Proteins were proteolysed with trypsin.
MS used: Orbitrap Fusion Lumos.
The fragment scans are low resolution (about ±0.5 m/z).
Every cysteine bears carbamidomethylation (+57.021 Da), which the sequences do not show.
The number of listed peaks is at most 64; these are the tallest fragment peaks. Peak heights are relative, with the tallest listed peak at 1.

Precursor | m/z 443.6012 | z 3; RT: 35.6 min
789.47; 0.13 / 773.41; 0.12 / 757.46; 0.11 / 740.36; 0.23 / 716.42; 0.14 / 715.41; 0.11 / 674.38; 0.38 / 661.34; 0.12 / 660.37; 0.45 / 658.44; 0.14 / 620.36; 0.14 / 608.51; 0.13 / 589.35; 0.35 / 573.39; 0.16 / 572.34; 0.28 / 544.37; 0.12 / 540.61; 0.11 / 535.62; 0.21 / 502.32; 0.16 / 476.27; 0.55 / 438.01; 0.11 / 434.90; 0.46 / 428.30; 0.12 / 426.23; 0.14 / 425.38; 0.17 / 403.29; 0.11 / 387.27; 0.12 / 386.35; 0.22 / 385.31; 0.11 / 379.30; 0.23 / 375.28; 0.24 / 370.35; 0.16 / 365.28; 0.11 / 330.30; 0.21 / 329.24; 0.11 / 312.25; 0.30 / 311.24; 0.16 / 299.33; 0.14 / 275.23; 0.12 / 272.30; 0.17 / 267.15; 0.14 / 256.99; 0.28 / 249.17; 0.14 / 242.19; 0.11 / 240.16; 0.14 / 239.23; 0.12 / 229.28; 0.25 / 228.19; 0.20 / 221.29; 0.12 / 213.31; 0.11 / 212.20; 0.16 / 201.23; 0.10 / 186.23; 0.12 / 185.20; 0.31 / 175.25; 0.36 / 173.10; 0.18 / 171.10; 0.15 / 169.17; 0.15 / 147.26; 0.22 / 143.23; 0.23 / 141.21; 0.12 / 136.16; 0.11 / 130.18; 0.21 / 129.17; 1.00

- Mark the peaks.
  147.26 -> y1; 275.23 -> y2; 403.29 -> y3; 502.32 -> y4; 660.37 -> y6; 789.47 -> y7; 544.37 -> y10(2+); 608.51 -> y11(2+); 242.19 -> b2; 129.17 -> y1-18; 661.34 -> y6 iso1

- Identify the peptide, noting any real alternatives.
  LKQGIESAVQKK 0.99

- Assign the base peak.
  m/z 129.17 is identified as y1-18, representing the last residue (K), charge 1+ after loss of water.